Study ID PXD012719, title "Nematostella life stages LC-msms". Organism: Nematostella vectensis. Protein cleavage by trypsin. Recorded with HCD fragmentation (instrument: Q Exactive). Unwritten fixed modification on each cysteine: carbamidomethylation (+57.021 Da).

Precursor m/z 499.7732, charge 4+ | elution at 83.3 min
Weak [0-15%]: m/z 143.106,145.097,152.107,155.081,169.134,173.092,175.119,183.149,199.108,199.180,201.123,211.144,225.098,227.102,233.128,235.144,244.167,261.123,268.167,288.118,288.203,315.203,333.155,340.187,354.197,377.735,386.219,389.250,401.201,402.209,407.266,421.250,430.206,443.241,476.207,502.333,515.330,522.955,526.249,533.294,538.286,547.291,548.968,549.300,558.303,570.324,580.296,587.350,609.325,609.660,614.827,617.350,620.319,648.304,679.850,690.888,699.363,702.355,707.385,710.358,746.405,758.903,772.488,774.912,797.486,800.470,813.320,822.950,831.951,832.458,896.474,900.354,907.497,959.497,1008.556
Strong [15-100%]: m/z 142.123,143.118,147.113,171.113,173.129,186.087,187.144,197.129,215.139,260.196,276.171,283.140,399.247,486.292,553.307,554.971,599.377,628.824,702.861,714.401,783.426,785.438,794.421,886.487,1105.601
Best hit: AVYPGQFKPTISHYFIK
How sure: confident
Theoretical neutral mass: 1995.0618 Da | Mass error: +0.9 ppm | Matched intensity: 40% | Backbone bonds with an ion: 14 of 16 | Measured neutral mass: 1995.064 Da
Assigned peaks: a(2) 143.12 | y(14)^3+ 554.97 | y(9) 1105.60 | y(1) 147.11 | int. PGQ 283.14 | b(2) 171.11 | y(13)^2+ 783.43 | y(2) 260.20 | y(6) 794.42 | y(9)^2+ 553.31 | y(14)^2+ isotope 832.46 | y(4) 570.32 | y(14)^2+ 831.95 | y(15)^3+ isotope 609.66 | int. PGQF 430.21 | y(3) 407.27 | int. PGQFK 558.30 | y(15)^3+ 609.33 | y(5) 707.39 | y(13)-NH3^2+ 774.91 | y(10)^2+ 617.35 | y(8) 1008.56 | y(7) 907.50 | y(12)-NH3^2+ 746.41 | y(11)^2+ 690.89 | y(5)^2+ 354.20 | y(14)-H2O^2+ 822.95 | int. GQF 333.16